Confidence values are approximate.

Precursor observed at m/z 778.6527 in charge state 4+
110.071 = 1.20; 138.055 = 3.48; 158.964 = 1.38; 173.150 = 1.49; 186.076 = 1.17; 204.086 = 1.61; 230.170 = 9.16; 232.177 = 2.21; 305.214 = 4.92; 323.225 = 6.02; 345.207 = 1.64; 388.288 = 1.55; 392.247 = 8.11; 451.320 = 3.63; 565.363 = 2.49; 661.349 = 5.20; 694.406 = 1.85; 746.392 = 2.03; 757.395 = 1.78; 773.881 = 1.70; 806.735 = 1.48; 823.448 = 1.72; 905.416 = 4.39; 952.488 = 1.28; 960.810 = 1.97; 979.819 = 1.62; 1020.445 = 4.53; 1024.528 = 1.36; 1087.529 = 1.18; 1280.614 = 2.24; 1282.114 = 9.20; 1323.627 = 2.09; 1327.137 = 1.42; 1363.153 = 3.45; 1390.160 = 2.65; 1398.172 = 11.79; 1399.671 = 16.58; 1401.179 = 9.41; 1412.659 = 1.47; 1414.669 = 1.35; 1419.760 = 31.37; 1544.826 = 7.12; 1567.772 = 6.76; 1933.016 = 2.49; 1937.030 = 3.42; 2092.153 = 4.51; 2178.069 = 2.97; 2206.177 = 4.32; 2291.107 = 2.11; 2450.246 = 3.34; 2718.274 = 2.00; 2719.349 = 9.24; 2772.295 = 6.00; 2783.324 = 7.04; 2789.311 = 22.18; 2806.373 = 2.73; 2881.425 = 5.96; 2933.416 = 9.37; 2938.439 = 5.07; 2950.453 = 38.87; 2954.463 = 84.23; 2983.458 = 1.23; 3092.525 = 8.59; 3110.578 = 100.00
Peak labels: [(392.25, "b1"), (1544.83, "y7"), (1567.77, "b9"), (661.35, "b4"), (305.21, "whole tag"), (1020.45, "b7"), (2092.15, "y9"), (905.42, "b6"), (451.32, "y1"), (565.36, "y2"), (694.41, "y3"), (823.45, "y4"), (806.74, "b13+++"), (952.49, "y5")]
Possible identities:
1. (tmtpro)-SPGDEDDK(tmtpro)DC(cam)K(tmtpro)EEENK(tmtpro) [probable, 90%]
Calculated mass: 3110.5820 Da; Precursor error: -0.1 ppm; Bonds covered: 10 of 15; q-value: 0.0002; Protein's organism: Rattus norvegicus; Measured neutral mass: 3110.582 Da; Residues the ladder does not order: P2-D4, E5-D6, K8-D9, C10-K11

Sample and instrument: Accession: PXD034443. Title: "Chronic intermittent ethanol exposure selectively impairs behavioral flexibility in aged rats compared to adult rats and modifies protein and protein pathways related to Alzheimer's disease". The sample comes from Rattus norvegicus. Experimental condition: material: hippocampus; time: young adult (8 weeks old at start); tmt mix: ethanol gavage and water gavage rats; fraction: 14. Digestion enzyme: trypsin. Instrument used: Q Exactive HF.